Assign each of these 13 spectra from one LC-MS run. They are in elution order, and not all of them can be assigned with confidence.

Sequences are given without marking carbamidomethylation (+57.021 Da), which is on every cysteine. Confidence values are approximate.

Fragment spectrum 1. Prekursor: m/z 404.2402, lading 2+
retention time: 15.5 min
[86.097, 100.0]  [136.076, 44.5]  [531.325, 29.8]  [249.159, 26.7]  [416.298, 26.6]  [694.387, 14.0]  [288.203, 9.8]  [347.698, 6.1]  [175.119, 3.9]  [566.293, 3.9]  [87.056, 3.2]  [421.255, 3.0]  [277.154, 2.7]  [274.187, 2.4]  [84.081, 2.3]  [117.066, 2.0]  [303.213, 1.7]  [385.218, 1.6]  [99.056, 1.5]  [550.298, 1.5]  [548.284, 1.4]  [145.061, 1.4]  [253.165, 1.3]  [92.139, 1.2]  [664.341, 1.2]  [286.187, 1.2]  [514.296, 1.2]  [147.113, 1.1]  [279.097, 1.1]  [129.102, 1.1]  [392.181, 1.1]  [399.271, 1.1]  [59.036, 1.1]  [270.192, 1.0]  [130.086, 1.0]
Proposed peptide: no confident match

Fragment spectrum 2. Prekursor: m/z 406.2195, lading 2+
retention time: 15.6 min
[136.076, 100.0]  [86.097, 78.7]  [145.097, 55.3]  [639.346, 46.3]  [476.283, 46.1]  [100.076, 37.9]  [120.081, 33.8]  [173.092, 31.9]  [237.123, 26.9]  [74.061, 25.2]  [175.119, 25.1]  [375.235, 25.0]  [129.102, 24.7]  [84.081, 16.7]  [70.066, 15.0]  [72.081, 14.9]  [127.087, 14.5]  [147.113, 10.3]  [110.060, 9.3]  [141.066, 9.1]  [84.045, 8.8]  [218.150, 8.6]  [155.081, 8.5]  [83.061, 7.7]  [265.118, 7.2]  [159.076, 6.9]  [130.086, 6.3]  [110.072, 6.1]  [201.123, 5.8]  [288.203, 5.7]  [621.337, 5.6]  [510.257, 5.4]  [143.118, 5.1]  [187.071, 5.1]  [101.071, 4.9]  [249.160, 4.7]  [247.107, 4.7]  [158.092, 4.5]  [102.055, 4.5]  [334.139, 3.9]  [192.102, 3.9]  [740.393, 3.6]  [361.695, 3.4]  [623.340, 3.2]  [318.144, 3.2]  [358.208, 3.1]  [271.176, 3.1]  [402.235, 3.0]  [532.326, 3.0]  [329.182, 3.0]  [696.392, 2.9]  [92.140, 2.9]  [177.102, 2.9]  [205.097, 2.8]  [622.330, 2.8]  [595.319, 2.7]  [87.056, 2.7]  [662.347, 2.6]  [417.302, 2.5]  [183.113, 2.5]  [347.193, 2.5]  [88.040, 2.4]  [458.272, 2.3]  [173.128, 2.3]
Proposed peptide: ATYTSIR
Assignment confidence: 0.98
Monoisotopic mass: 810.4236 Da | Backbone bonds with an ion: 6 of 6 | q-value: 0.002 | Species: Thermoclostridium stercorarium | Order taken from the database: none
Fragment annotation:
ion	m/z
imm(T)	74.061
imm(L/I)	86.097
imm(Y)	136.076
a2	145.097
b2-H2O	155.081
y1-NH3	158.092
b2	173.092
internal SI-CO	173.128
y1	175.119
internal SI-H2O	183.113
internal SI	201.123
internal TY-CO	237.123
internal TY-H2O	247.107
internal TY	265.118
y2-NH3	271.176
y2	288.203
b3-H2O	318.144
y3-NH3	358.208
y6-H2O^2	361.695
y3	375.235
y4-H2O	458.272
y4	476.283
y5-H2O	621.337
y5	639.346
y6	740.393

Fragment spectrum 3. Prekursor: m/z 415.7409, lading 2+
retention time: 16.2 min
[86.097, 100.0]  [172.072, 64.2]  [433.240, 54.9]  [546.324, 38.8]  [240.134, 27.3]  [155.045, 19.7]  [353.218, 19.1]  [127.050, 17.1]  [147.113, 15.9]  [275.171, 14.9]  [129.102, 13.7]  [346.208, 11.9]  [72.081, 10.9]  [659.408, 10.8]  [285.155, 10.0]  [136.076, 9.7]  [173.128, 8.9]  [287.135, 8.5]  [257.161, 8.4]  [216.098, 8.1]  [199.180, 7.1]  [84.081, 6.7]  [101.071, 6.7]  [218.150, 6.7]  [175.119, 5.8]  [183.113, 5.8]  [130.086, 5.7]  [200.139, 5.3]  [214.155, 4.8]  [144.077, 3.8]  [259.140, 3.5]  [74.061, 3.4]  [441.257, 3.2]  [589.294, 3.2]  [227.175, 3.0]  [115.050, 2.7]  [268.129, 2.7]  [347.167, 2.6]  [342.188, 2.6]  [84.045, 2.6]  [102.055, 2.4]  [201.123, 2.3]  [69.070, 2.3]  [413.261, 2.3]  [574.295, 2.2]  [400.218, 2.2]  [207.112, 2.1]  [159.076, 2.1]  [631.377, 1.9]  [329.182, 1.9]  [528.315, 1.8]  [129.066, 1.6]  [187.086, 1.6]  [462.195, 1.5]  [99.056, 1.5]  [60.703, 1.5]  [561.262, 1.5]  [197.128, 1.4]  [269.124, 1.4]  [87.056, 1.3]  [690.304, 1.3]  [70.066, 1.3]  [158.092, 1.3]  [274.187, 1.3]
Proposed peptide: GNIISAGAK
Assignment confidence: 0.99
Monoisotopic mass: 829.4658 Da | Backbone bonds with an ion: 7 of 8 | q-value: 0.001 | Species: Acetivibrio thermocellus | Order taken from the database: G1-N2
Fragment annotation:
ion	m/z
imm(K-NH3)	84.081
imm(L/I)	86.097
imm(N)	87.056
internal AG-CO	101.071
internal AG	129.066
y1-H2O	129.102
y1-NH3	130.086
a2	144.077
y1	147.113
b2-NH3	155.045
internal SA	159.076
b2	172.072
internal II-CO	199.180
y2-H2O	200.139
y2-NH3	201.123
internal SAG	216.098
y2	218.150
internal II	227.175
a3	257.161
b3-NH3	268.129
y3	275.171
b3	285.155
internal SAGA	287.135
y4-NH3	329.182
y4	346.208
y5	433.240
y6-H2O	528.315
y6	546.324
y7	659.408

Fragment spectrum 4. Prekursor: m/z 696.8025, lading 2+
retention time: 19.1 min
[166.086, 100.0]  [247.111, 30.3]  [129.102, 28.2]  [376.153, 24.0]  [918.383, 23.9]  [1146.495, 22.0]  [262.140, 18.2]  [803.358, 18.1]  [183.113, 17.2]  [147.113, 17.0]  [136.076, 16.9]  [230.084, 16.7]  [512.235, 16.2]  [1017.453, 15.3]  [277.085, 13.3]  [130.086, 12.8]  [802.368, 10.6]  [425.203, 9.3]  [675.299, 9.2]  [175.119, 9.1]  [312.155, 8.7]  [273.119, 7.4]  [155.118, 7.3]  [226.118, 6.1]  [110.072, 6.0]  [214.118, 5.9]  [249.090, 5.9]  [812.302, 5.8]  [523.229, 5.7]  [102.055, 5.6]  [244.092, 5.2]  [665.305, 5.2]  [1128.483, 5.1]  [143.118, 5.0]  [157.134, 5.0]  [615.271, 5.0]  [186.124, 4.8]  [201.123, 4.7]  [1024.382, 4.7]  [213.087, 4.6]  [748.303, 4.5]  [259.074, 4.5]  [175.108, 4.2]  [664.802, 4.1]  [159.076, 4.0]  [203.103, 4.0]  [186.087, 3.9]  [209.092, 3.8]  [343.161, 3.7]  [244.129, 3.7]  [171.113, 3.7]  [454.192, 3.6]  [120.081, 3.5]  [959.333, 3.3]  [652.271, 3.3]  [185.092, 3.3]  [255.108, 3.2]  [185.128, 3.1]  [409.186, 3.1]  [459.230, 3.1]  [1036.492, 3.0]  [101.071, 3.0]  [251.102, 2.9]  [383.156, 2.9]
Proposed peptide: unidentified

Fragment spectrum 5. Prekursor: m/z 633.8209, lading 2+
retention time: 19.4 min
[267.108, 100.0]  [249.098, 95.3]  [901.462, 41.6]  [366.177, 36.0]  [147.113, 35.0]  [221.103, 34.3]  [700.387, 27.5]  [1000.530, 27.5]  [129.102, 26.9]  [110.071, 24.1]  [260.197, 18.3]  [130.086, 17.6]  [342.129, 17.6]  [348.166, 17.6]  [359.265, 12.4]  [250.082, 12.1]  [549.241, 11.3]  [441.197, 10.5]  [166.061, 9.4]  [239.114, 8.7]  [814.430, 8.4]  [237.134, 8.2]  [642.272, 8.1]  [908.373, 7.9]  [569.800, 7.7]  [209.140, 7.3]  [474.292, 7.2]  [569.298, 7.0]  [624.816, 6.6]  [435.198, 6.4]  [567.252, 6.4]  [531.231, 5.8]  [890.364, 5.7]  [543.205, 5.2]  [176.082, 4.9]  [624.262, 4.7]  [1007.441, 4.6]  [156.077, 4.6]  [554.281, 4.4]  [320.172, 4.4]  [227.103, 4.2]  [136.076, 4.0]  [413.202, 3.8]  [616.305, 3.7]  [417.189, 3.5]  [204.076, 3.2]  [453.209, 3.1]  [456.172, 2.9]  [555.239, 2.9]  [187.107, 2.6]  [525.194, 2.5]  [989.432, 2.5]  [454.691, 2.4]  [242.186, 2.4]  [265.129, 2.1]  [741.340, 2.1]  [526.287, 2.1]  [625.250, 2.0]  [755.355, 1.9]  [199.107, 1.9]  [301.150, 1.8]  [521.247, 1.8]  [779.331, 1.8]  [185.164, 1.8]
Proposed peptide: unknown

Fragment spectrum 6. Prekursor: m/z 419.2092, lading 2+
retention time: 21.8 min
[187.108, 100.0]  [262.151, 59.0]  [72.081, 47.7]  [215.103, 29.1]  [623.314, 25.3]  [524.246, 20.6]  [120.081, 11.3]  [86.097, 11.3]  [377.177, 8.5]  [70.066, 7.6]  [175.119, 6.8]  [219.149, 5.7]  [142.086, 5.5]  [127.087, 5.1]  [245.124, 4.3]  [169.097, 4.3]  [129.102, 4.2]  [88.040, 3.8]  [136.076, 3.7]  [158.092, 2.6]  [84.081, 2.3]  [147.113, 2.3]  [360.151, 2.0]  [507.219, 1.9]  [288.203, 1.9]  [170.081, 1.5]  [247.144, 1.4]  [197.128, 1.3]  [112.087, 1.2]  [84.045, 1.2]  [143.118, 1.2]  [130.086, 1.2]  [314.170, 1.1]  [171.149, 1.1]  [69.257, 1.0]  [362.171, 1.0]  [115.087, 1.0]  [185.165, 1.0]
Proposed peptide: DVVFDSR
Assignment confidence: 0.85
Monoisotopic mass: 836.4028 Da | Backbone bonds with an ion: 5 of 6 | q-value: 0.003 | Species: Coprothermobacter proteolyticus | Order taken from the database: D1-V2
Fragment annotation:
ion	m/z
imm(V)	72.081
a1	88.040
imm(R-NH3)	112.087
imm(F)	120.081
y1-NH3	158.092
y1	175.119
a2	187.108
b2	215.103
internal VF-CO	219.149
y2-NH3	245.124
internal VF	247.144
y2	262.151
b3	314.170
y3-NH3	360.151
internal VFD	362.171
y3	377.177
y4-NH3	507.219
y4	524.246
y5	623.314

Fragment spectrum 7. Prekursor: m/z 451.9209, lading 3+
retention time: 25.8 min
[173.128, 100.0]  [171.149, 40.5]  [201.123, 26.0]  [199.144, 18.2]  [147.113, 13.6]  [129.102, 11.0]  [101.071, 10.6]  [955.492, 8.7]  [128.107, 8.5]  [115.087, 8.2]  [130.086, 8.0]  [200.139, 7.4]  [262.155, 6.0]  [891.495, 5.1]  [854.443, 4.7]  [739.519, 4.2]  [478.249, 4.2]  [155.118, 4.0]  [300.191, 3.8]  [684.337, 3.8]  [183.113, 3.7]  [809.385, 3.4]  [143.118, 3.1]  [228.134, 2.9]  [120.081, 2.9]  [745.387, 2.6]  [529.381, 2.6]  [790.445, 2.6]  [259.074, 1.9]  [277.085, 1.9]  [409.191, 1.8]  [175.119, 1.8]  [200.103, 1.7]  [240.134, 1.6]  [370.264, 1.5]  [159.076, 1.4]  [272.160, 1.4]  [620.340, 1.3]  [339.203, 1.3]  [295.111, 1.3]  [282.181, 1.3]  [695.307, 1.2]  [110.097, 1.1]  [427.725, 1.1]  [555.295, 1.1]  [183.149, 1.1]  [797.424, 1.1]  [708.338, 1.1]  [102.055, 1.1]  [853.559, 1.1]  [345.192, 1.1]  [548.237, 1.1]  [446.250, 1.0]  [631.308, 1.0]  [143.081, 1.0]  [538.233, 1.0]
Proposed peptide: not identified

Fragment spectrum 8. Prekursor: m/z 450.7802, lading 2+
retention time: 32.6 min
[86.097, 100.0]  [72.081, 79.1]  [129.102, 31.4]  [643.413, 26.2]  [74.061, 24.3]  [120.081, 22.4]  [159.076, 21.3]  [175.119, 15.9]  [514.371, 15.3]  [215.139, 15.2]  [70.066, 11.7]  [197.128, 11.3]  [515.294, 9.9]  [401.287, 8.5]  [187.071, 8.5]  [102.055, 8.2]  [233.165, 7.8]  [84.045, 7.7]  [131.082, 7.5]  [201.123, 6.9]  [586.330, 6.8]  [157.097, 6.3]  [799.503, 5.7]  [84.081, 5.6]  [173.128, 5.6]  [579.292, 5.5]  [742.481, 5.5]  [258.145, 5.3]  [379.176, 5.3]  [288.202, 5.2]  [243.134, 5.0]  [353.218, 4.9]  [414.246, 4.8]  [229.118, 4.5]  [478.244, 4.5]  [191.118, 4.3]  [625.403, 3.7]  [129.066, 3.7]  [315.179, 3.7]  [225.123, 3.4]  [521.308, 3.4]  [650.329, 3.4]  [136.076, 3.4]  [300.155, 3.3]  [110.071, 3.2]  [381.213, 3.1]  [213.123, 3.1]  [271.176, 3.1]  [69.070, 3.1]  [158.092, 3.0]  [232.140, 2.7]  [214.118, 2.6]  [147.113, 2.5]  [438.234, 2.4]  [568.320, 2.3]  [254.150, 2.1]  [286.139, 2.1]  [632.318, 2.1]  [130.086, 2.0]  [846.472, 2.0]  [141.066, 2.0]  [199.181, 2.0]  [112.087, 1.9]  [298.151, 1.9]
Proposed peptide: EKELLLR
Assignment confidence: 0.40
Next best: EKELLIR (confidence 0.40)
Fragment annotation for the leading candidate:
ion	m/z
imm(E-H2O)	84.045
imm(K-NH3)	84.081
imm(L/I)	86.097
a1	102.055
imm(R-NH3)	112.087
y1-NH3	158.092
y1	175.119
b2	258.145
y2-NH3	271.176
y2	288.202
y3	401.287
y4	514.371
y5-H2O	625.403
y5	643.413
Apparently also in the isolation window: EIGVGEIATVM(+15.99)GR/3 at m/z 449.90, with y2 232.140, b2 243.134, b3 300.155, y3 379.176, y4 478.244, y5 579.292, y6 650.329

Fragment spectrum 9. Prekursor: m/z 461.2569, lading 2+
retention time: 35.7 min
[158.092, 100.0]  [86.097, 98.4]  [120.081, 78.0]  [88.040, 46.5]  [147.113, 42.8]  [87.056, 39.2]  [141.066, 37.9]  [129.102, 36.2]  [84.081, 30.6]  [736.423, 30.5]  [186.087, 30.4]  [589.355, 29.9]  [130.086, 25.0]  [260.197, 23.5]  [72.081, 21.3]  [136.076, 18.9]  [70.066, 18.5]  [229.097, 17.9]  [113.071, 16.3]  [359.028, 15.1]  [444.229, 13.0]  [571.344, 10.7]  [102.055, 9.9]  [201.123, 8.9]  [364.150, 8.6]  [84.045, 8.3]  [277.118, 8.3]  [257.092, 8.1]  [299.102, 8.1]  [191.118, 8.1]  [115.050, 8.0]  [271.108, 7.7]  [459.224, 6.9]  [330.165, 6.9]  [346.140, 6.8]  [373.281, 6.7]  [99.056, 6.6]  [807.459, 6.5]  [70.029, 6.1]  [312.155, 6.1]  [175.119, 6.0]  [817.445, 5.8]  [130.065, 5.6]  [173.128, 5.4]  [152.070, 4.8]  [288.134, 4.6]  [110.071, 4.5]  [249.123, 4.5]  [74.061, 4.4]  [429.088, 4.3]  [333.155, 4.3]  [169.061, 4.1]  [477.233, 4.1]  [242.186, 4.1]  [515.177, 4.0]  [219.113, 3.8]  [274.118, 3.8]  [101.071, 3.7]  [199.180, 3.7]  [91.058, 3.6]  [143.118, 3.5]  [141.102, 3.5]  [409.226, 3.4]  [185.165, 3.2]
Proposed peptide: NAFESLLK
Assignment confidence: 0.85
Monoisotopic mass: 920.4967 Da | Backbone bonds with an ion: 6 of 7 | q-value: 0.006 | Order taken from the database: E4-S5
Fragment annotation:
ion	m/z
imm(E-H2O)	84.045
imm(K-NH3)	84.081
imm(L/I)	86.097
a1	87.056
imm(E)	102.055
imm(F)	120.081
y1-H2O	129.102
y1-NH3	130.086
y1	147.113
a2	158.092
b2-NH3	169.061
internal SL-CO	173.128
b2	186.087
internal AF-CO	191.118
internal SL	201.123
internal AF	219.113
y2-H2O	242.186
internal FE-CO	249.123
y2	260.197
internal FE	277.118
internal ESL-H2O	312.155
internal ESL	330.165
b3	333.155
internal FES-H2O	346.140
internal FES	364.150
y3	373.281
internal FESL	477.233
y5-H2O	571.344
y5	589.355
y6	736.423
y7	807.459

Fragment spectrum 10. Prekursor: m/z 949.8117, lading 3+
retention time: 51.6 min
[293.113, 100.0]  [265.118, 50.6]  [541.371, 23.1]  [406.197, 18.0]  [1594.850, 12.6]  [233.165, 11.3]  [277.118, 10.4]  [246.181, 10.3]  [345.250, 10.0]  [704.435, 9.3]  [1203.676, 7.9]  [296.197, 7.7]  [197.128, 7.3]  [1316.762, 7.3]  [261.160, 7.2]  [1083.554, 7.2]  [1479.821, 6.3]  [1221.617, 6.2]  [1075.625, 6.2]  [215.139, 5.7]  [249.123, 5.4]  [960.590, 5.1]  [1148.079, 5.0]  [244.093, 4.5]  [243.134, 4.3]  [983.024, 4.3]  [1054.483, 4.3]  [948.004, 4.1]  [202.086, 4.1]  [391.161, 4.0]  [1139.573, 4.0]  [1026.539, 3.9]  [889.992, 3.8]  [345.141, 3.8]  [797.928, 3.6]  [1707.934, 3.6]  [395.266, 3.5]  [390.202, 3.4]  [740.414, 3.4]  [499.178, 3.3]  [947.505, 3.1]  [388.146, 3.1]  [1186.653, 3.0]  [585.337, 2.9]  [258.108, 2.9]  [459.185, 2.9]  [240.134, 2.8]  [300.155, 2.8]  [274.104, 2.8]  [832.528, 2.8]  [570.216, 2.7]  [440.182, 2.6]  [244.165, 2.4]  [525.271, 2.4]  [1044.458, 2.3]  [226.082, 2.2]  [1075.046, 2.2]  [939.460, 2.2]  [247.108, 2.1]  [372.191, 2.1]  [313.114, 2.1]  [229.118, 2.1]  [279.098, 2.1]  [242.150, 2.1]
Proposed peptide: unidentified

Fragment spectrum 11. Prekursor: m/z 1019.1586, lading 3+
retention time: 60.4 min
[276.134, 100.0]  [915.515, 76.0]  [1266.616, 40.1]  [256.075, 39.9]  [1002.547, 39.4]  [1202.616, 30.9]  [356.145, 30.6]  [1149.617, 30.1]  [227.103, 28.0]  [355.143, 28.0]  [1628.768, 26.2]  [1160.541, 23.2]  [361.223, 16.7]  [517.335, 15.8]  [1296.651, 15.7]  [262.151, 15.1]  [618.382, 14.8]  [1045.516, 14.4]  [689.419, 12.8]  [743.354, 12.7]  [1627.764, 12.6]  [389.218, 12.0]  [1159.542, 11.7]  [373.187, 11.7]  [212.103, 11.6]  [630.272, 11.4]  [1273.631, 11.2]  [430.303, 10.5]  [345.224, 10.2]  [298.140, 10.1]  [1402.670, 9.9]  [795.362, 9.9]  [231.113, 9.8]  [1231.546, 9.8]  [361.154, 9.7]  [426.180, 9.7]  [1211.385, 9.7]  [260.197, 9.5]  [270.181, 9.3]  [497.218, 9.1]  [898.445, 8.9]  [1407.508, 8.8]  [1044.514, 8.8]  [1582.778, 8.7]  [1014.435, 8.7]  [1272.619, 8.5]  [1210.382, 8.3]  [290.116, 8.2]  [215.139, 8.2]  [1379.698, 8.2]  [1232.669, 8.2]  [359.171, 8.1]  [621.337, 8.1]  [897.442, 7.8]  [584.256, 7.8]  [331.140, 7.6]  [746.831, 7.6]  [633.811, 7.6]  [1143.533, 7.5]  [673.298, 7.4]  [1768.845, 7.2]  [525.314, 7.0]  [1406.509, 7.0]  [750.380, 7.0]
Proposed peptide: unassigned

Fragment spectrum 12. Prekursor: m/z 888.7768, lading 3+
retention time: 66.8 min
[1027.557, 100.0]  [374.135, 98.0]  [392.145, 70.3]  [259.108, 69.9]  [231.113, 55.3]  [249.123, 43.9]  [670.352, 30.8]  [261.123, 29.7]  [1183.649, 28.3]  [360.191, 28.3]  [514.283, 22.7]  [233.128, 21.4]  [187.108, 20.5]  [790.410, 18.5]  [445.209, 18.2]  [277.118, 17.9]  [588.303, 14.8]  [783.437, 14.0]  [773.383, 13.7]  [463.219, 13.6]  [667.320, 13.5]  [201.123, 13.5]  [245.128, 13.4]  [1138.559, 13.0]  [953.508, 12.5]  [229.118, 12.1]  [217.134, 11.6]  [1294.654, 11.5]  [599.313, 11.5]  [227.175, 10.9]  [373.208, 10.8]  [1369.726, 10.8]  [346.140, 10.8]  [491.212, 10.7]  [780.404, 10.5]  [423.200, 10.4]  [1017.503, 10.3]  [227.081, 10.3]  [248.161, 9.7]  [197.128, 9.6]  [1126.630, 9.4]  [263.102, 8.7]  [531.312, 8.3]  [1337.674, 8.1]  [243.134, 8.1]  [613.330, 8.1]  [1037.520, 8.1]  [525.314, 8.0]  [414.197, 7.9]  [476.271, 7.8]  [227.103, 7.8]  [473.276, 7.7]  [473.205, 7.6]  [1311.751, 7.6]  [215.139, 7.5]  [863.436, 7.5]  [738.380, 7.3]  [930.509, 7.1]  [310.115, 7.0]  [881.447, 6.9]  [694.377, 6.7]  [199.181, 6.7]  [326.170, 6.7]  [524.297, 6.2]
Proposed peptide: not identified

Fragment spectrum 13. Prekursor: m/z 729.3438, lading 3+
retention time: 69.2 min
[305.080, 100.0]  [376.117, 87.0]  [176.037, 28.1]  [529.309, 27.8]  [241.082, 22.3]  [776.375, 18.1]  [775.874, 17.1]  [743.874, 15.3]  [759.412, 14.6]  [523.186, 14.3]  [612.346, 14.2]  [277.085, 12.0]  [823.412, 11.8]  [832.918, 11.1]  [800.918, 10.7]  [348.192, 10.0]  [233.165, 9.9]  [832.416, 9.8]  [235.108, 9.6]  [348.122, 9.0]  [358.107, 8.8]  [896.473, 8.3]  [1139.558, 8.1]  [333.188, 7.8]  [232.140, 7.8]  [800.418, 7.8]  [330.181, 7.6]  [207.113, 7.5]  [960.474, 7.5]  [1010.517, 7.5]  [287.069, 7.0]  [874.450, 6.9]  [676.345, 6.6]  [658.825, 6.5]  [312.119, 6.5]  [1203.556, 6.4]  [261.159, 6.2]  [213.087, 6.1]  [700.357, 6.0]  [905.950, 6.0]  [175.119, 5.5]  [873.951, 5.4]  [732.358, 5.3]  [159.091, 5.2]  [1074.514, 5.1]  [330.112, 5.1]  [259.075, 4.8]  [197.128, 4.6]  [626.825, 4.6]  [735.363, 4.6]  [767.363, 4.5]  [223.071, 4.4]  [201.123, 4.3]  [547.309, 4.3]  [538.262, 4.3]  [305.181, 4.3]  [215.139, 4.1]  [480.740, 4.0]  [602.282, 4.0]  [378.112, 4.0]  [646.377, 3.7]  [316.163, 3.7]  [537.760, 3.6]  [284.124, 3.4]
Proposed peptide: none found

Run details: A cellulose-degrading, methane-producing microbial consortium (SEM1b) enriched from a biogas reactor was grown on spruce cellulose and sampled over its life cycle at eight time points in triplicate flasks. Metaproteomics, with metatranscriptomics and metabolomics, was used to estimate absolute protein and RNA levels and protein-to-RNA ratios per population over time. Sample conditions: organism: SEM1b microbial consortium (Ruminiclostridium thermocellum, Coprothermobacter proteolyticus, Methanothermobacter thermautotrophicus and others); material: cells from culture; medium: spruce cellulose medium; time: 23 h. Protein digestion was performed with trypsin. Mass spectrometer Q Exactive, fragmentation HCD.